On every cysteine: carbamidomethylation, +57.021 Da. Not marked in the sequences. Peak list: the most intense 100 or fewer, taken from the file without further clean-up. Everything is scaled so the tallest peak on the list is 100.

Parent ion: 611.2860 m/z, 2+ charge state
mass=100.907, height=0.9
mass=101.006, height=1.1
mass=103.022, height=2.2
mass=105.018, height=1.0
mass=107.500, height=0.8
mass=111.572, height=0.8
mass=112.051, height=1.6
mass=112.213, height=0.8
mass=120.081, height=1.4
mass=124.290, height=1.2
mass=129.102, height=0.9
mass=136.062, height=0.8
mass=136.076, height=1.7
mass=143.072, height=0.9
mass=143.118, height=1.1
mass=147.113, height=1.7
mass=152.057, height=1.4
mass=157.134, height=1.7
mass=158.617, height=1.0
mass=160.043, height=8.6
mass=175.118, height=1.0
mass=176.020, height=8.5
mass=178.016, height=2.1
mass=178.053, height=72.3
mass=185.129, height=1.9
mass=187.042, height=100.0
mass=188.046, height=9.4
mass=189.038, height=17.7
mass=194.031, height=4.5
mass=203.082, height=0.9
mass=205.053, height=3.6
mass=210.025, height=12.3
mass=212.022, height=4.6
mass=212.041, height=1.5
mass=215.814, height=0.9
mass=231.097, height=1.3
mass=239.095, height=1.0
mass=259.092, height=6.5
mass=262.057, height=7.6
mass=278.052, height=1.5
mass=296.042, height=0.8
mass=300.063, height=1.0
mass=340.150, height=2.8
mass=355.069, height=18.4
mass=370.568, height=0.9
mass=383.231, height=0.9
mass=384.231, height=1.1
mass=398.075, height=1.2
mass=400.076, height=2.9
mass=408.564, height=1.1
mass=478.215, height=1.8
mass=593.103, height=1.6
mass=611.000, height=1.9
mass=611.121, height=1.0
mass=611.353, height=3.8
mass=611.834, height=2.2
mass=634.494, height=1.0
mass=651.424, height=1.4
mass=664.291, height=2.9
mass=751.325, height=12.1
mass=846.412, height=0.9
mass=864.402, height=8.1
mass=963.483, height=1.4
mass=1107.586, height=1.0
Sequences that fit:
1. EEVLSWSDEK (probable, 90%)
Modified residues: none; Molecular formula: C53H80N12O21; From protein: 2-octaprenyl-6-methoxyphenol hydroxylase (ubiH, P25534); Precursor neutral mass: 1220.557 Da
Annotated peaks:
129.102	y_1-H2O
147.113	y_1
231.097	a_2
259.092	b_2
340.150	b_3-H2O
478.215	y_4
664.291	y_5
751.325	y_6
864.402	y_7
963.483	y_8

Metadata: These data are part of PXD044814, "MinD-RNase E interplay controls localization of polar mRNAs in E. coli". Biological source: Escherichia coli. Sample details: strain: chi1488 (minicell-producing); material: minicells (cell poles); extract: anti-GFP pull-down of MS2-GFP-bound RNA, on-bead tryptic digest. The protein sample was treated with trypsin for digestion. Measured on Q Exactive Plus. These are deconvoluted peaks, so an ion of higher charge, the precursor included, can appear at its 1+ m/z.